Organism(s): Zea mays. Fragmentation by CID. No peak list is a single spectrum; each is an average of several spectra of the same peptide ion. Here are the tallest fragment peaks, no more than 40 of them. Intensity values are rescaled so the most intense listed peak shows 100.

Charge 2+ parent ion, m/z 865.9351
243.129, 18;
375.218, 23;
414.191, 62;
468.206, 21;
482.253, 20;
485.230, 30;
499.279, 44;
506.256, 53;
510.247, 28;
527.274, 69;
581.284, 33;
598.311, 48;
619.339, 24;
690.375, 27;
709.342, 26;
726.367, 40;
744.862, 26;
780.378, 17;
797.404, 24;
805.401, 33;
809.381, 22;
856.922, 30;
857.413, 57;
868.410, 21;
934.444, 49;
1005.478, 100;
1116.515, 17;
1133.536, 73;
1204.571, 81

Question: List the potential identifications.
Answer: {"IEGNLAQAEDAIMLDK": "almost certain, 99%"}

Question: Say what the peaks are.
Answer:
y(3)+	375.218
y(4)+	506.256
y(5)+	619.339
y(6)+	690.375
y(7)+	805.401
y(8)+	934.444
y(9)+	1005.478
y(10)+	1133.536
y(11)+	1204.571
y(14)++	744.862
y(15)++	809.381
b(2)+	243.129
b(4)+	414.191
b(5)+	527.274
b(6)+	598.311
b(7)+	726.367
b(8)+	797.404
y(10)-NH3+	1116.515
b(5)-NH3+	510.247
b(6)-NH3+	581.284
b(7)-NH3+	709.342
b(8)-NH3+	780.378
a(5)+	499.279
prec-H2O++	856.922
prec-NH3++	857.413

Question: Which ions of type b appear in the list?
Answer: b2, b4, b5, b6, b7 and b8.

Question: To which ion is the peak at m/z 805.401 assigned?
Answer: m/z 805.401, ion y(7)+, the last 7 residues (DAIMLDK), charge 1+.

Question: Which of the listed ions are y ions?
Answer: y3, y4, y5, y6, y7, y8, y9, y10, y11, y14 and y15.

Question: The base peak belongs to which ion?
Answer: What appears at m/z 1005.478 is y(9)+, namely the last 9 residues (AEDAIMLDK), charge 1+.